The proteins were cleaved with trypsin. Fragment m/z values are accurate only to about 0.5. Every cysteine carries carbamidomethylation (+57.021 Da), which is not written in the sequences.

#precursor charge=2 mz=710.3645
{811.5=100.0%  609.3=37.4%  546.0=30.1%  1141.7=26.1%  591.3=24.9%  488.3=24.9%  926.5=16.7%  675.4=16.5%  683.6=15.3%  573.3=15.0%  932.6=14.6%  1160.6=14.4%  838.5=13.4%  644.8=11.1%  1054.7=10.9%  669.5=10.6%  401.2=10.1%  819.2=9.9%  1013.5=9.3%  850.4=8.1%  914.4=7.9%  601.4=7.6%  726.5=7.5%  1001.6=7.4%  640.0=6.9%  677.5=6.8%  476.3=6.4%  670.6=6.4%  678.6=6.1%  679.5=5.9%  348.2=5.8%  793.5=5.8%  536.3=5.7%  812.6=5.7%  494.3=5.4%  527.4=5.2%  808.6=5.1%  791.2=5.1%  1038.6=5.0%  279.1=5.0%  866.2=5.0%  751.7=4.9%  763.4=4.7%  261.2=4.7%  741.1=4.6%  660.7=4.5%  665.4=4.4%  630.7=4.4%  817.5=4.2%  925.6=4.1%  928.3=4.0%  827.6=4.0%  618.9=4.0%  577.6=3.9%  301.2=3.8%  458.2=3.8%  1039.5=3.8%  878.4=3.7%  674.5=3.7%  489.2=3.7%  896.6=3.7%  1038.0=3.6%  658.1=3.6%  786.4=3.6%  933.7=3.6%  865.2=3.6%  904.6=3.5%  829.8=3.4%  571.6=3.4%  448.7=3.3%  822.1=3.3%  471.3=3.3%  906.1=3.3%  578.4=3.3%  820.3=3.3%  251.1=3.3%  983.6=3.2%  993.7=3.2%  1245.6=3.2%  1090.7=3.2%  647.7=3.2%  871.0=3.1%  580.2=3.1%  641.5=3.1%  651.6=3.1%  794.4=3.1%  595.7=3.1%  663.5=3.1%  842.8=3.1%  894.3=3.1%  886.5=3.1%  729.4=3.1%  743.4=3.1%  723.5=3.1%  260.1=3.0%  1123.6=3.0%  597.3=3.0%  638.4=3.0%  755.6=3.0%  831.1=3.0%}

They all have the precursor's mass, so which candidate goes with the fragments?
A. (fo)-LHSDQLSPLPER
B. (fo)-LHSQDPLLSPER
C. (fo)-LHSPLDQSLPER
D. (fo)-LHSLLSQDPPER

B, (fo)-LHSQDPLLSPER.

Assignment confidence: probable
Fragment ions:
m/z 811.5: y7
m/z 609.3: b5
m/z 1141.7: y10
m/z 591.3: b5-H2O
m/z 488.3: y4
m/z 926.5: y8
m/z 932.6: b8
m/z 1054.7: y9
m/z 401.2: y3
m/z 601.4: y5
m/z 1001.6: b9-H2O
m/z 476.3: b4-H2O
m/z 348.2: b3-H2O
m/z 793.5: y7-H2O
m/z 812.6: y7 isotope
m/z 494.3: b4
m/z 279.1: b2
m/z 261.2: b2-H2O
m/z 489.2: y4 isotope
m/z 933.7: b8 isotope
m/z 471.3: y4-NH3
m/z 251.1: a2
m/z 1245.6: b11
m/z 1123.6: y10-H2O